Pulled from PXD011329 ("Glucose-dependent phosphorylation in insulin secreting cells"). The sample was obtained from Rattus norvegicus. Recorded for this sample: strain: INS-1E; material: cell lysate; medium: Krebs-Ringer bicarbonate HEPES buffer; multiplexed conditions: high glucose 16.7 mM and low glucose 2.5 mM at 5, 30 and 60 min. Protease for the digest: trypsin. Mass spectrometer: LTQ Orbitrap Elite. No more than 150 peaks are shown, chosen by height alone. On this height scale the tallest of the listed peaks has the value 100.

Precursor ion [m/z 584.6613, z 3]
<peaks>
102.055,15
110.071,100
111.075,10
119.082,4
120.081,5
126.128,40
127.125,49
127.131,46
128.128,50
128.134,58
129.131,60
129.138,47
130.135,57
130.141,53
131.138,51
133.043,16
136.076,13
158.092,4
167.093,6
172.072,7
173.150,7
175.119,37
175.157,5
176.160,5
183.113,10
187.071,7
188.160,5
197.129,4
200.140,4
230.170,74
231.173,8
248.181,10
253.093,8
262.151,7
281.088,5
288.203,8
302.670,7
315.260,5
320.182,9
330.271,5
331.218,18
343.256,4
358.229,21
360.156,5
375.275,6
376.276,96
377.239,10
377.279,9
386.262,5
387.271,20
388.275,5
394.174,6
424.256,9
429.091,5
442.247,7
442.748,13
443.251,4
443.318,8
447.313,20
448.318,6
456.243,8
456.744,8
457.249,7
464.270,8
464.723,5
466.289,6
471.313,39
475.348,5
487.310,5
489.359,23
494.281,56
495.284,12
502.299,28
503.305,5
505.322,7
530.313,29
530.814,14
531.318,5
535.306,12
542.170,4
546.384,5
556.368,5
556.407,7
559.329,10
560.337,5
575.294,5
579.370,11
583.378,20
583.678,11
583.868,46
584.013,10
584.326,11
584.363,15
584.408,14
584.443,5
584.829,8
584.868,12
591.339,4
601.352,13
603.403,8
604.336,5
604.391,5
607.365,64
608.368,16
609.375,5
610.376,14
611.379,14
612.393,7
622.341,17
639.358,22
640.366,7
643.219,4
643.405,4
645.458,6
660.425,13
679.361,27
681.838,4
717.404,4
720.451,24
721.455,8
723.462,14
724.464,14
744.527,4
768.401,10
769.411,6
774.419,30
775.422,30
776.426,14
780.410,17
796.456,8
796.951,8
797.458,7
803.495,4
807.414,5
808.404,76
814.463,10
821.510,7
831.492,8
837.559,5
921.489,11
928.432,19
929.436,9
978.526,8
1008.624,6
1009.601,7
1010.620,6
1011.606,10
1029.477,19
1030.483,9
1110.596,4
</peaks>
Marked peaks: 376.276 y1 +K[+229.1629], 489.359 y2 +I, 603.403 y3 +N, 660.425 y4 +G, 831.492 y6 +GN, 377.239 b1 +[+229.1629]-F, 464.270 b2 +S, 535.306 b3 +A, 622.341 b4 +S, 679.361 b5 +G, 808.404 b6 +E, 921.489 b7 +L, 814.463 y6-NH3, 604.336 b4-H2O, 780.410 a6, 102.055 immonium E, 120.081 immonium F, 230.170 intact tag, 126.128 reporter, 127.125 reporter, 127.131 reporter, 128.128 reporter, 128.134 reporter, 129.131 reporter, 129.138 reporter, 130.135 reporter, 130.141 reporter, 131.138 reporter, 231.173 intact tag isotope, 377.279 y1 isotope
Proposed peptide: [+229.1629]-FSASGELGNGNIK[+229.1629]
Posterior probability: 99%
Competing matches: none found
Modified residues: a TMT 6/10/11-plex tag on the N-terminus and a TMT 6/10/11-plex tag on K13
Calculated monoisotopic mass: 1750.9619 Da
Precursor error: +0.1 ppm
Matched intensity: 41%
Cleavages seen: 11 of 12
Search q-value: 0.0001